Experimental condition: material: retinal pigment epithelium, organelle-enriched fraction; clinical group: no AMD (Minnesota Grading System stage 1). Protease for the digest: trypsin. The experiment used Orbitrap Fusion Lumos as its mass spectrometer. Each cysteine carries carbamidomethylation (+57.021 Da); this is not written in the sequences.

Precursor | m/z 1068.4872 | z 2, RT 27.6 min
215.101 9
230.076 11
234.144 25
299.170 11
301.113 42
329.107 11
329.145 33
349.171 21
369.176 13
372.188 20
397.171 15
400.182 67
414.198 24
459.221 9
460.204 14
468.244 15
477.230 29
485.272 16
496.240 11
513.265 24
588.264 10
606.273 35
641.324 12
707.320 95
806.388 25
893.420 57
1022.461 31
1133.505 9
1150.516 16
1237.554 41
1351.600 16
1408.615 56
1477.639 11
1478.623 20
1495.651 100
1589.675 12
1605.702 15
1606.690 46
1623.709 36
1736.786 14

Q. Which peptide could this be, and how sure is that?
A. VDNALQSGNSQESVTEQDSK (prob. 99%)

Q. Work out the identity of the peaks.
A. 215.101 -> b2, 230.076 -> internal DN, 234.144 -> y2, 299.170 -> internal NAL, 301.113 -> internal DNA, 329.145 -> b3, 349.171 -> y3, 372.188 -> a4, 400.182 -> b4, 414.198 -> internal DNAL, 459.221 -> y4-H2O, 460.204 -> y4-NH3, 477.230 -> y4, 485.272 -> a5, 496.240 -> b5-NH3, 513.265 -> b5, 588.264 -> y5-H2O, 606.273 -> y5, 641.324 -> b6, 707.320 -> y6, 806.388 -> y7, 893.420 -> y8, 1022.461 -> y9, 1150.516 -> y10, 1237.554 -> y11, 1351.600 -> y12, 1408.615 -> y13, 1477.639 -> y14-H2O, 1478.623 -> y14-NH3, 1495.651 -> y14, 1605.702 -> y15-H2O, 1606.690 -> y15-NH3, 1623.709 -> y15, 1736.786 -> y16

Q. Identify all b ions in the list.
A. b2, b3, b4, b5 and b6.

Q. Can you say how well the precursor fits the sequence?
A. -0.7 ppm, based on a calculated m/z of 1068.4880.

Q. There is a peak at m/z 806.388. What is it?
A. The ion at m/z 806.388 is y7, corresponding to the last 7 residues (VTEQDSK), charge 1+.